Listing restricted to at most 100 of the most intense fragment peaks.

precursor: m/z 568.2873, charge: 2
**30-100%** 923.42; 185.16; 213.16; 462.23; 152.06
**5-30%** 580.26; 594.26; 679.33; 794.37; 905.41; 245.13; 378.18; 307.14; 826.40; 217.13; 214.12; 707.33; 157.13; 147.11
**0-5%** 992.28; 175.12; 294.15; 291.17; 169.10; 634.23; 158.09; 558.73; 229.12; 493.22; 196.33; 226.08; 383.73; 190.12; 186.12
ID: LVESLSEAC(cam)K (prob. 0.99)
Precursor mass error: +0.9 ppm
Bonds covered: 7 of 9
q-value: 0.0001
From protein: Chromodomain-helicase-DNA-binding protein 1 (chd-1, O17909)
Protein positions: 1067-1076
Neutral mass: 1134.560 Da
Peaks accounted for: 147.11 y1; 185.16 a2; 213.16 b2; 229.12 VE internal; 307.14 y2; 378.18 y3; 594.26 y5; 707.33 y6; 794.37 y7; 905.41 y8-H2O; 923.42 y8

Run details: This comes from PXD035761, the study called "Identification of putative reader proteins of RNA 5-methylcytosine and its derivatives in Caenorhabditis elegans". The sample analysed here came from Caenorhabditis elegans. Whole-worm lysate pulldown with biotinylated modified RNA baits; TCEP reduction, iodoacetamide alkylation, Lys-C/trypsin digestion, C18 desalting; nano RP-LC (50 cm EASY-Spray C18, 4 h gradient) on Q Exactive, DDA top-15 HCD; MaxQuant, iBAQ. Sample details: material: whole worm lysate, RNA bait pulldown; time: gravid adult; medium: NGM plates with E. coli HB101. Digestion: trypsin. Acquisition instrument: Q Exactive. The software merged each recognised isotope cluster into one peak at charge 1.